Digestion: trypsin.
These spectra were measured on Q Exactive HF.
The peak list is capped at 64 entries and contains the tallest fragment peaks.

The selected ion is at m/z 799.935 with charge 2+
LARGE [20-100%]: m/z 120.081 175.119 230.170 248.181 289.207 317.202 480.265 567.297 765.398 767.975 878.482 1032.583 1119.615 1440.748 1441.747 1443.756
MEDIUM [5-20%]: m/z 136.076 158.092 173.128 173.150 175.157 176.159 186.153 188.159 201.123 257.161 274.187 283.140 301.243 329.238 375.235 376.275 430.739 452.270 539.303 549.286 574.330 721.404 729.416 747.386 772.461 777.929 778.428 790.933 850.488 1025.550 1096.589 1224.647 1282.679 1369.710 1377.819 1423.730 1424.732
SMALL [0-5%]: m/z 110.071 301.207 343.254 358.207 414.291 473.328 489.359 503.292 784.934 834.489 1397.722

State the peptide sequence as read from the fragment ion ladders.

Since the precursor at m/z 799.935 has charge 2+, its neutral mass is 1597.855 Da.

y ladder, read from the C-terminal end, beginning with water plus a proton (19.018):
y1 175.119: +156.101 = R
y2 274.187: +99.068 = V
y3 375.235: +101.048 = T
y4 503.292: +128.057 = Q
y5 574.330: +71.038 = A
y6 721.404: +147.074 = F
y7 834.489: +113.085 = L/I
y9 1032.583: +198.094 = a gap that fits P + T (order open)
y10 1119.615: +87.032 = S
y11 1282.679: +163.064 = Y
Delta (MH+ - last y): 316.18 = S with the terminal +229.16

b ladder (N-terminus first), start = proton (1.007):
b1 317.202: +316.195 = S with the terminal +229.16
b2 480.265: +163.063 = Y
b3 567.297: +87.032 = S
b5 765.398: +198.101 = a gap that fits P + T (order open)
b6 878.482: +113.084 = L/I
b7 1025.550: +147.068 = F
b8 1096.589: +71.039 = A
b9 1224.647: +128.058 = Q
From the last b ion to the whole peptide (MH+, less water): 356.21 = a gap of unknown composition

Putting the steps together: (tmt)-SYS[198.101]LFAQTVR. This is not a full sequence. I and L are not distinguished.

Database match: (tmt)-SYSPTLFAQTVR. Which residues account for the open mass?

- PT: calculated 198.100, observed 198.101
Calculated mass 1597.867 Da; observed 1597.855 Da.

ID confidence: 99%
Labelled peaks:
* 230.170 = tag ion
* 175.119 = y1
* 317.202 = b1
* 1032.583 = y9
* 567.297 = b3
* 878.482 = b6
* 120.081 = imm. F
* 480.265 = b2
* 765.398 = b5
* 1119.615 = y10
* 289.207 = a1
* 1282.679 = y11
* 539.303 = a3
* 1025.550 = b7
* 452.270 = a2
* 1096.589 = b8
* 158.092 = y1-NH3
* 274.187 = y2
* 747.386 = b5-H2O
* 790.933 = prec-H2O^2+
* 574.330 = y5
* 721.404 = y6
* 850.488 = a6
* 136.076 = imm. Y
* 257.161 = y2-NH3
* 1224.647 = b9
* 173.128 = int TV-CO
* 375.235 = y3
* 549.286 = b3-H2O
* 201.123 = int TV
* 834.489 = y7
* 358.207 = y3-NH3
* 503.292 = y4